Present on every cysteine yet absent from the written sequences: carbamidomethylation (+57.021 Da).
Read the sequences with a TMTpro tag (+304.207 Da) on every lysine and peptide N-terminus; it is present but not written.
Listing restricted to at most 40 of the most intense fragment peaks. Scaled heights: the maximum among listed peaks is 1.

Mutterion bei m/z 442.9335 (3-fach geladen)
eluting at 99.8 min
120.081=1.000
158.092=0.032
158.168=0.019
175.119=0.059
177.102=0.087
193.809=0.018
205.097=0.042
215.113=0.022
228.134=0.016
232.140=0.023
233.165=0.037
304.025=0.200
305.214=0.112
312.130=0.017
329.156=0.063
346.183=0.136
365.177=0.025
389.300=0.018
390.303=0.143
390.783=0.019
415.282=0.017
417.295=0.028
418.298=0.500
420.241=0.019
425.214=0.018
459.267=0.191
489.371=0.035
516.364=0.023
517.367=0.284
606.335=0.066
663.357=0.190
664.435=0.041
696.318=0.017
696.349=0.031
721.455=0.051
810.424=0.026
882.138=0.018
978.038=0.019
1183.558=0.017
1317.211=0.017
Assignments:
  120.081 imm(F)
  158.092 y1-NH3
  175.119 y1
  177.102 int. FG-CO
  205.097 int. FG
  215.113 y2-NH3
  228.134 int. LN
  232.140 y2
  305.214 cleaved tag
  329.156 y3-NH3
  346.183 y3
  390.303 a1
  418.298 b1
  459.267 y4
  489.371 a2
  517.367 b2
  606.335 y5
  663.357 y6
  664.435 b3
  721.455 b4
  810.424 y7
Proposed sequence: LVFGFLNGR (confidence 99%)
Matched intensity: 84% | Protein: Purine nucleoside phosphorylase (Pnp, P85973) | Organism: Rattus norvegicus | Precursor neutral mass: 1325.779 Da

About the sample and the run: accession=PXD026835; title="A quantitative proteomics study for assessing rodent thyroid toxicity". Source species: Rattus norvegicus. Experimental condition: strain: Wistar (RjHan:WI), male; material: liver; fraction: 1. Protease: trypsin. Mass spectrometer: Q Exactive HF. Fragmentation method: HCD.